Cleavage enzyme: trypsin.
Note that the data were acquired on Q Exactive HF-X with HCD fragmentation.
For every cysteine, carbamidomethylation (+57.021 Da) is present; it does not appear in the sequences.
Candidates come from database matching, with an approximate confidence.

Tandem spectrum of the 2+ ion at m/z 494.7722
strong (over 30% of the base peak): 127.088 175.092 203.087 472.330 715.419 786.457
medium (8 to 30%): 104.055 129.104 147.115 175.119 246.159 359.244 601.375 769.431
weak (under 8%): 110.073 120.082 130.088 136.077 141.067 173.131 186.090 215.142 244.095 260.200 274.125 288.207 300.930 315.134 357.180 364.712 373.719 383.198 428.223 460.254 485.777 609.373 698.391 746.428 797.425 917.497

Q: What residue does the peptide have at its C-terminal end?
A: Arginine, R.

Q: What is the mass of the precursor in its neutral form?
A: The expression (m/z − 1.00728) × 2 evaluates to 987.530 Da.

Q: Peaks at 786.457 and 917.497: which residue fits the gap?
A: Observed difference: 131.040. Matching residue: methionine (M). Residue mass: 131.040.

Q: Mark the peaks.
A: 175.119 [y1 +R], 246.159 [y2 +A], 359.244 [y3 +I], 472.330 [y4 +I], 601.375 [y5 +E], 715.419 [y6 +N], 786.457 [y7 +A], 917.497 [y8 +M], 203.087 [b2 +AM], 274.125 [b3 +A], 698.391 [y6-NH3], 769.431 [y7-NH3], 175.092 [a2], 186.090 [int AN], 244.095 [int NE], 315.134 [int ANE], 357.180 [int NEI], 104.055 [imm. M]

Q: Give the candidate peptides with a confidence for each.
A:
  AMANEIIAR (0.99)

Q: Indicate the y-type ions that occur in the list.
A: y1, y2, y3, y4, y5, y6, y7 and y8.